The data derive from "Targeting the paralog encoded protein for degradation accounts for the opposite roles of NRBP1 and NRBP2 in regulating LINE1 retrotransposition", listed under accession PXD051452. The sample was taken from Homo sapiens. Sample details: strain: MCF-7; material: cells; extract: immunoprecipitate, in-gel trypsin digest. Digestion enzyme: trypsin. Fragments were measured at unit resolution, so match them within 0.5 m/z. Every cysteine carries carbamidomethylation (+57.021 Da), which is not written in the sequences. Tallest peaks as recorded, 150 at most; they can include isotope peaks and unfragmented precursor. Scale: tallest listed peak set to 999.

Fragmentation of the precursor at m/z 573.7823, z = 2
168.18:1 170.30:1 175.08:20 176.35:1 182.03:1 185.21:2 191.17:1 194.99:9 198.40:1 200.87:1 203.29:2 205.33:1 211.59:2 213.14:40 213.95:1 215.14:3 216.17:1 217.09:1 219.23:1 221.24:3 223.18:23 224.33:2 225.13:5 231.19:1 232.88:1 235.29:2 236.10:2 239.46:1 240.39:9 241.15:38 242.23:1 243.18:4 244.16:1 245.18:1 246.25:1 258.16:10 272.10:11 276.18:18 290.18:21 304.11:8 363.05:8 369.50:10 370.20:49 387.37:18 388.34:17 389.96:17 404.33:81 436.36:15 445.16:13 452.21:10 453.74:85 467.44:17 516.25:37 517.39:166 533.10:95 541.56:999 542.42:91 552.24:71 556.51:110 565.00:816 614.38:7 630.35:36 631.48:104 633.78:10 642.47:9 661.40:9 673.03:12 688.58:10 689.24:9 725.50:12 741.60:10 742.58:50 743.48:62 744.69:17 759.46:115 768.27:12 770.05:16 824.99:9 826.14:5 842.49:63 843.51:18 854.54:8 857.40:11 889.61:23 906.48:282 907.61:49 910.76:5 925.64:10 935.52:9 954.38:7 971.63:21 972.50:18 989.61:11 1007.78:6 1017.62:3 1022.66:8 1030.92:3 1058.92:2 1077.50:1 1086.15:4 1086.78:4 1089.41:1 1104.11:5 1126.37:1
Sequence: [Delta:H(2)C(2)]-LTM[Oxidation]QNLNDR
Confidence: medium
Other candidates: [Delta:H(2)C(2)]-ITM[Oxidation]QNLNDR [very low]
Observed mass: 1145.550 Da
Ions assigned (best match): 175.08 y1, 213.14 a2, 223.18 b2-H2O, 241.15 b2, 290.18 y2, 370.20 b3-H2O, 404.33 y3, 453.74 y7 2+, 516.25 b4, 517.39 y4, 565.00 precursor-H2O 2+, 630.35 b5, 631.48 y5, 743.48 b6, 759.46 y6, 906.48 y7, 907.61 y7 13C